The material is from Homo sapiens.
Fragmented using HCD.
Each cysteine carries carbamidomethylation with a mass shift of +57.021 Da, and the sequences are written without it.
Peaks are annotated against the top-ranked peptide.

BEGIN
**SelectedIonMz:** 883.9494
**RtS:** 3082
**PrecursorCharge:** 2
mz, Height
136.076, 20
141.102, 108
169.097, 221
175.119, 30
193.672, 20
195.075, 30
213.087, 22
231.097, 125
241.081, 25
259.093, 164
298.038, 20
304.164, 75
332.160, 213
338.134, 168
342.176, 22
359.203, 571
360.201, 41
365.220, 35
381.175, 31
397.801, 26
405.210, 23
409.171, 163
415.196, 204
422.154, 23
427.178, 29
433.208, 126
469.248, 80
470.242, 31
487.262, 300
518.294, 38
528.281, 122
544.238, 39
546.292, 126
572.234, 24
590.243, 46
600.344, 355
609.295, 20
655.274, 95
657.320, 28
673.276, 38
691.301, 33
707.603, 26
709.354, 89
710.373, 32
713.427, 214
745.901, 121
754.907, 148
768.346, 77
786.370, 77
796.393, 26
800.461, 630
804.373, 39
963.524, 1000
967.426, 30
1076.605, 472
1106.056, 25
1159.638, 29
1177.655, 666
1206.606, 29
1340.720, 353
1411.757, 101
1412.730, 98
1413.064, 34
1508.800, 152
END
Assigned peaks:
963.524  y8
1177.655  y10
800.461  y7
359.203  y3
1076.605  y9
600.344  y5
1340.720  y11
487.262  y4
169.097  internal PA
713.427  y6
332.160  internal PAY
338.134  b3-H2O
259.093  b2
409.171  b4-H2O
1508.800  y13
754.907  y13++
433.208  internal PAYT
546.292  internal PAYTL
231.097  a2
745.901  y13-H2O++
141.102  internal PA-CO
1411.757  y12
709.354  internal PAYTLY
469.248  y4-H2O
786.370  b7-H2O
590.243  b5
804.373  b7
673.276  b6-H2O
175.119  y1
427.178  b4
1159.638  y10-H2O
241.081  b2-H2O
572.234  b5-H2O
342.176  y3-NH3
136.076  Y immonium
First choice: Q[Deamidated]EPAYTLYSLIQPSR, probability 0.99
Calculated monoisotopic mass: 1765.8887 Da; Matched intensity: 84%; Protein match: Natural killer cell receptor 2B4 (CD244, Q9BZW8); Order not fixed by the main ion series: Q1-E2, P13-S14